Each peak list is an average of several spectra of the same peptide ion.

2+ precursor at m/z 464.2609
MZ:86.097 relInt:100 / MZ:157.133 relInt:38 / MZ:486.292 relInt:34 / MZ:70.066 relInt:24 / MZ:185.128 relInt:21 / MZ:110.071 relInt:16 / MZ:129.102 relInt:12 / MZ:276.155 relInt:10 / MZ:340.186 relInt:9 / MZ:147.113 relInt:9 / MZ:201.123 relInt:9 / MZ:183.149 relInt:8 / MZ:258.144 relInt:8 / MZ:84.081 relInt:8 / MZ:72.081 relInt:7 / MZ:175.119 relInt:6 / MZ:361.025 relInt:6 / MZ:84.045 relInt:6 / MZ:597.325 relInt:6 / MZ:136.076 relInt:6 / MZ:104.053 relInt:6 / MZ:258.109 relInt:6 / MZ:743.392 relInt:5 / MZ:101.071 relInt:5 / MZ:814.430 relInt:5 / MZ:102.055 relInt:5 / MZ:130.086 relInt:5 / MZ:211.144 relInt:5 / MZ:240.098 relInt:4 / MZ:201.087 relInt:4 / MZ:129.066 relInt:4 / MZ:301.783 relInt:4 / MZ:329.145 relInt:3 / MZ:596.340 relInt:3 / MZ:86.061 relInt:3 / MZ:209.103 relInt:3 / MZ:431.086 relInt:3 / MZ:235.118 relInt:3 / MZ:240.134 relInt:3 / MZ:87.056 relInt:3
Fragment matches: {"y1": 147.11, "y2": 276.16, "y4": 486.29, "y6": 743.39, "y7": 814.43, "b2": 185.13, "y1-H2O": 129.10, "y1-NH3": 130.09, "y2-H2O": 258.14, "y5-H2O": 596.34, "y5-NH3": 597.33, "a2": 157.13, "int(PI-CO)": 183.15, "int(AE)": 201.09, "int(PI)": 211.14, "int(EQ-H2O)": 240.10, "int(EQ)": 258.11, "int(AEQ)": 329.15, "int(PIE)": 340.19, "imm. P": 70.07, "imm. E-H2O": 84.05, "imm. K-NH3": 84.08, "imm. L/I": 86.10, "imm. Q": 101.07, "imm. E": 102.06}
Peptide call: LAEQPIEK
Confidence: 99%
Competing matches: -
PTMs: none
Backbone bonds with an ion: 5 of 7
Protein: Iron-sulfur cluster repair protein YtfE (ytfE, P69506)
Stretches of unproven order: E3-Q4, P5-I6

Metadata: The sample analysed here came from Escherichia coli. These are HCD spectra.